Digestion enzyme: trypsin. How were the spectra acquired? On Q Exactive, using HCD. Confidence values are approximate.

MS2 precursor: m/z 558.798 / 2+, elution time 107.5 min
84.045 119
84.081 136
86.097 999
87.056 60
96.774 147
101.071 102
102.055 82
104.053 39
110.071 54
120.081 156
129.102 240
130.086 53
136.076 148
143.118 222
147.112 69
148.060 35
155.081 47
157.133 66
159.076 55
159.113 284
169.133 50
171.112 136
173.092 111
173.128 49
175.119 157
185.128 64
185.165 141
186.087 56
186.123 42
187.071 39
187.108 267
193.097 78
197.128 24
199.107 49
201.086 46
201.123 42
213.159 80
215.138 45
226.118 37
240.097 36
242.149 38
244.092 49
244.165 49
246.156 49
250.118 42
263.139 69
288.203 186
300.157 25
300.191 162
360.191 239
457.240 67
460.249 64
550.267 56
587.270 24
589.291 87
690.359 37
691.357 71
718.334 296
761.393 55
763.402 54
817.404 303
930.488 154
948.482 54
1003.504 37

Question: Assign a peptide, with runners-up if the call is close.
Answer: {"SVIVEEGDLR": 0.99}

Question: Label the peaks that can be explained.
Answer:
immonium L/I	86.097
y7	817.404
y6	718.334
a2	159.113
b2	187.108
y2	288.203
b3	300.191
y1	175.119
y8	930.488
internal VI-CO	185.165
immonium E-H2O	84.045
y5	589.291
immonium E	102.055
internal VI	213.159
y4	460.249
internal EG-CO	159.076
internal EG	187.071

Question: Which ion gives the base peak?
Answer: The peak at m/z 86.097 belongs to immonium L/I, i.e. the immonium ion of leucine or isoleucine.

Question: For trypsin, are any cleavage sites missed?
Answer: None present.